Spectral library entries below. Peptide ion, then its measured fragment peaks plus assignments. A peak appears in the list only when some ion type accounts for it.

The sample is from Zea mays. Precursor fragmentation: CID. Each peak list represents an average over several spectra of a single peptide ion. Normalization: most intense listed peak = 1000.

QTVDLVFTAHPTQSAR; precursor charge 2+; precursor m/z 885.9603
426.190 / 41 "b4-H2O"
427.176 / 62 "b4-NH3"
444.202 / 95 "b4"
461.238 / 32 "y4"
529.288 / 105 "a5"
539.271 / 122 "b5-H2O"
540.261 / 108 "b5-NH3"
541.255 / 35 "b5-NH3+i"
557.283 / 286 "b5"
562.288 / 58 "y5"
628.356 / 86 "a6"
638.345 / 84 "b6-H2O"
639.333 / 130 "b6-NH3"
656.349 / 178 "b6"
659.337 / 719 "y6"
664.347 / 107 "y12^2"
721.867 / 62 "y13^2"
771.394 / 57 "y14^2"
775.420 / 31 "a7"
778.388 / 32 "y7-H2O"
779.360 / 19 "y7-NH3"
785.401 / 101 "b7-H2O"
796.395 / 497 "y7"
803.421 / 57 "b7"
812.911 / 64 "y15-H2O^2"
867.435 / 329 "y8"
876.942 / 559 "prec-H2O^2"
877.440 / 1000 "prec-NH3^2"
904.460 / 84 "b8"
957.487 / 79 "b9-H2O"
968.477 / 236 "y9"
975.495 / 48 "b9"
976.514 / 36 "b9+i"
1084.571 / 46 "a10"
1112.559 / 149 "b10"
1115.546 / 392 "y10"
1214.611 / 127 "y11"
1442.719 / 41 "y13"
1443.720 / 44 "y13+i"
Assignment confidence: 0.99

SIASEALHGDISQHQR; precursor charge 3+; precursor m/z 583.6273
328.158 / 37 "y5^2"
440.223 / 46 "y3"
470.725 / 46 "y8^2"
539.255 / 265 "y9^2"
595.788 / 67 "y10^2"
596.293 / 74 "y10^2+i"
655.328 / 98 "y5"
695.834 / 47 "y12^2"
739.352 / 366 "y13^2"
765.863 / 110 "y14-H2O^2"
766.360 / 139 "y14-NH3^2"
768.399 / 62 "y6"
769.389 / 54 "y6+i"
770.404 / 41 "y6+2i"
774.868 / 1000 "y14^2"
883.425 / 84 "y7"
923.399 / 45 "y8-NH3"
940.450 / 248 "y8"
1077.495 / 103 "y9"
Assignment confidence: 0.99

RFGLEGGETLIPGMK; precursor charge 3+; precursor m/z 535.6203
432.222 / 1000 "y4"
446.284 / 240 "a4"
474.279 / 270 "b4"
475.276 / 51 "b4+i"
545.305 / 111 "y5"
603.319 / 104 "b5"
658.388 / 103 "y6"
660.337 / 95 "b6"
689.360 / 182 "a7"
717.356 / 575 "b7"
759.441 / 145 "y7"
818.410 / 124 "a8"
846.393 / 339 "b8"
929.427 / 184 "b9-H2O"
947.449 / 148 "b9"
Assignment confidence: 0.99